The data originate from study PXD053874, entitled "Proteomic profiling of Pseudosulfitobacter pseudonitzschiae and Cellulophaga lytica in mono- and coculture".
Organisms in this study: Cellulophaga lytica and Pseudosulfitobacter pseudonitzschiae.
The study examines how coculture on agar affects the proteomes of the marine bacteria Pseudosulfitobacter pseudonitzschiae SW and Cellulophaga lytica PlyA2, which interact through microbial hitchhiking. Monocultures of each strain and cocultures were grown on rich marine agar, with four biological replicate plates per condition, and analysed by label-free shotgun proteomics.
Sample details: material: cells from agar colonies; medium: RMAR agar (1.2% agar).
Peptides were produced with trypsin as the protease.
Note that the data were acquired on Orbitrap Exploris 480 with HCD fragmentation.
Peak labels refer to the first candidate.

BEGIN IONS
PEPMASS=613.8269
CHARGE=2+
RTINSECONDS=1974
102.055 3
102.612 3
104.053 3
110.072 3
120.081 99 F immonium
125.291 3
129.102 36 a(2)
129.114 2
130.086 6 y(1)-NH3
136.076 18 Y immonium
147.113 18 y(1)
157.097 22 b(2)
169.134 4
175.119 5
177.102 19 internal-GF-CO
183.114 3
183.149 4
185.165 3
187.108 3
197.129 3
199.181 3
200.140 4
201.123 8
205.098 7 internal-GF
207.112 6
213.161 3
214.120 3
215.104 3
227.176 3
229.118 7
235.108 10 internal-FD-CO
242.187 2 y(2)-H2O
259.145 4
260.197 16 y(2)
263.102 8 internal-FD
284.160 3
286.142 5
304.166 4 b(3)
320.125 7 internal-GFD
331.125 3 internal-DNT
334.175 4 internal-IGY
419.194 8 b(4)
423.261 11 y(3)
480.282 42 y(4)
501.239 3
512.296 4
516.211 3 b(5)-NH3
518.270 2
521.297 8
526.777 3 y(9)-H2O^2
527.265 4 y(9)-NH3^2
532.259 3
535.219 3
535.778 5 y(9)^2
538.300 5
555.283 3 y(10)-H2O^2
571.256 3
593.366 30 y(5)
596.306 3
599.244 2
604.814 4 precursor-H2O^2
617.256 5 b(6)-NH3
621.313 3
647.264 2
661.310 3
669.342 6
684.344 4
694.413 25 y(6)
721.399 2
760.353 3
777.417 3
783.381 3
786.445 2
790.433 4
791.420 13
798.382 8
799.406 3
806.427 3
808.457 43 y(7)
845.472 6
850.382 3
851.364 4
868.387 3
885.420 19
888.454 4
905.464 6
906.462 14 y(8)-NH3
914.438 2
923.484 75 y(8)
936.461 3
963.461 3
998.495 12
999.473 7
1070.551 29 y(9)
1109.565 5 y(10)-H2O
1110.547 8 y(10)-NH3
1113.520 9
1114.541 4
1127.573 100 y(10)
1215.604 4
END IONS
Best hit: VGFDNTIGYLK
Confidence in the match: 85%
Could also be: VGFDNTLGYLK (confidence 15%)
Error: +4.0 ppm
Explained intensity: 71%
Cleavages seen: 10 of 10
Stretches of unproven order: none